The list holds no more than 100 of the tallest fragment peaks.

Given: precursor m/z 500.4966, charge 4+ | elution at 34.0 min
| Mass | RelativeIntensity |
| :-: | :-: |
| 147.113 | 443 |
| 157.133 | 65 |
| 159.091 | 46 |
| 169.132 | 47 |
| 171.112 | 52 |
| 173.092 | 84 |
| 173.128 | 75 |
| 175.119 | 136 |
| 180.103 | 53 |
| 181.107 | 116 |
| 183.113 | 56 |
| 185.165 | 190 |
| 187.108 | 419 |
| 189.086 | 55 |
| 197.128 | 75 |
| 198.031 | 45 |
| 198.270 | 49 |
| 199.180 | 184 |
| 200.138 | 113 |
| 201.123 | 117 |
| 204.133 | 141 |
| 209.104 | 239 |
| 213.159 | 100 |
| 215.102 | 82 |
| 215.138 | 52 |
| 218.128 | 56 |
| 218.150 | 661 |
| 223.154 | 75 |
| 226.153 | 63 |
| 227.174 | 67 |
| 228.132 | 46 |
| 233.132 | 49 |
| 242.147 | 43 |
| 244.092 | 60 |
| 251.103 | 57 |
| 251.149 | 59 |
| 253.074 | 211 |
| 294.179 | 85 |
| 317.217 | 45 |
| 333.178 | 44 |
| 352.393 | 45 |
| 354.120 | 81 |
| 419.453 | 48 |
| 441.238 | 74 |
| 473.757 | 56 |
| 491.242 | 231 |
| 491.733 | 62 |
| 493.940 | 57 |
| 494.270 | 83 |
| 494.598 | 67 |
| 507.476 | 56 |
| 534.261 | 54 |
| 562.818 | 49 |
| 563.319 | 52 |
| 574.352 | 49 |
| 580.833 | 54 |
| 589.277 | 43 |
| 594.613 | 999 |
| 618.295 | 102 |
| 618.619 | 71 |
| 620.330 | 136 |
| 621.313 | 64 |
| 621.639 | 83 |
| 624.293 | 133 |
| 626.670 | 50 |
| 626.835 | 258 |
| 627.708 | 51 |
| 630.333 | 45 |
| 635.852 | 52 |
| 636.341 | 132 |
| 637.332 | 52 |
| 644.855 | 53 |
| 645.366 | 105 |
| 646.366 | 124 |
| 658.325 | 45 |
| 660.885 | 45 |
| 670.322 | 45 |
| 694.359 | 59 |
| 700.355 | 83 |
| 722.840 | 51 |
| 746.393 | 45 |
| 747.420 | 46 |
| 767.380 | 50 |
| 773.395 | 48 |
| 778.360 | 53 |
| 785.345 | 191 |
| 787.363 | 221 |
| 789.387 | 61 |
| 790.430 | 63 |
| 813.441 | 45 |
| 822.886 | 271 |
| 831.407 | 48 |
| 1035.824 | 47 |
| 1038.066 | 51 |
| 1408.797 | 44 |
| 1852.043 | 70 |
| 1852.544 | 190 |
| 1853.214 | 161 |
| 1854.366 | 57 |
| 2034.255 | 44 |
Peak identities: y1+ +K (147.113), y2+ +A (218.150), y3+ +D (333.178), y14++ (831.407), y16+++ +AE (621.313), b2+ +HA (209.104), b15+++ (594.613), b16+++ +A (618.295), y2-H2O+ (200.138), y2-NH3+ (201.123), y11-NH3++ (637.332), a2+ (181.107)
Hits: {"HAEELERLCESNRVDAK": "good"}
Mods: none
Elemental formula: C81H135N27O30S
Precursor mass error: -0.8 ppm
Intensity explained: 29%
Backbone bonds with an ion: 6 of 16
Source protein: Signal recognition particle subunit SRP68 (SRP68, Q9UHB9)
Residues: 165-181
Protein's organism: Homo sapiens
Order not shown by the fragments: E4-V14

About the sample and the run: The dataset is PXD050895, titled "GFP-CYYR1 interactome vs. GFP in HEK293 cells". Sample source (organism): Homo sapiens. Sample conditions: strain: HEK293; material: cell lysate; extract: GFP-Trap affinity pull-down. Proteolysis was carried out with trypsin. Fragmentation: HCD; instrument: Q Exactive HF-X.